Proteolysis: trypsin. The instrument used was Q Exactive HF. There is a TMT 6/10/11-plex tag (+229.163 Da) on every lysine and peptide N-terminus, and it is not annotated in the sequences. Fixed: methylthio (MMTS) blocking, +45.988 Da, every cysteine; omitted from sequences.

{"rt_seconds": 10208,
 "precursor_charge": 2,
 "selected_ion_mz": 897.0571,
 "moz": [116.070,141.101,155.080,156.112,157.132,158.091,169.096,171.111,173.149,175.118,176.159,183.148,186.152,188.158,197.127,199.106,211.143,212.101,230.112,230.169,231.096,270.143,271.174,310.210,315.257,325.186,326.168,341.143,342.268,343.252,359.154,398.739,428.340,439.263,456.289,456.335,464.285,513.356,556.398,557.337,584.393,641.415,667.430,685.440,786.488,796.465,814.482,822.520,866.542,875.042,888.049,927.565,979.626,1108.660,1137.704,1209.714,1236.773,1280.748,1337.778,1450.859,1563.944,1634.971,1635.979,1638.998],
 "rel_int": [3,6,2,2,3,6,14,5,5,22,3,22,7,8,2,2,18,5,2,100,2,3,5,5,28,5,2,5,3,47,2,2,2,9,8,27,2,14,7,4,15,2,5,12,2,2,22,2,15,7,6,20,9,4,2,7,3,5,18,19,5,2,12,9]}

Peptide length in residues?
Residues: 15.

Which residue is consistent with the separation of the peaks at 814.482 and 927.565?
The match is leucine or isoleucine (L/I): gap 113.083, residue mass 113.084.

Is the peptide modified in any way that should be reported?
The answer is no.

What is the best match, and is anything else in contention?
LLGATELPIVTPALR, 99%

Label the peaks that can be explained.
175.118 y_1
456.289 y_4
557.337 y_5
866.542 y_8
979.626 y_9
1108.660 y_10
1209.714 y_11
1280.748 y_12
1337.778 y_13
1450.859 y_14
343.252 b_1
456.335 b_2
513.356 b_3
584.393 b_4
685.440 b_5
814.482 b_6
927.565 b_7
1137.704 b_9
1236.773 b_10
158.091 y_1-NH3
271.174 y_2-NH3
439.263 y_4-NH3
667.430 b_5-H2O
796.465 b_6-H2O
315.257 a_1
428.340 a_2
556.398 a_4
786.488 a_6
888.049 precursor-H2O^2+
141.101 internal PA-CO
169.096 internal PA
171.111 internal LG
183.148 internal LP-CO
199.106 internal TP
211.143 internal LP
212.101 internal GAT-H2O
230.112 internal GAT
231.096 internal TE
270.143 internal TPA
310.210 internal PIV
359.154 internal GATE
230.169 tag ion

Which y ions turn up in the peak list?
y1, y4, y5, y8, y9, y10, y11, y12, y13 and y14.

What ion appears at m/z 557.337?
The signal at m/z 557.337 corresponds to y_5, namely the last 5 residues (TPALR), charge 1+.

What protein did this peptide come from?
Importin subunit alpha-1 (Kpna2, P52293, Mus musculus), residues 301 to 315 (not unique: other genes encoding it, 3).

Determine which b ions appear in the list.
b1, b2, b3, b4, b5, b6, b7, b9 and b10.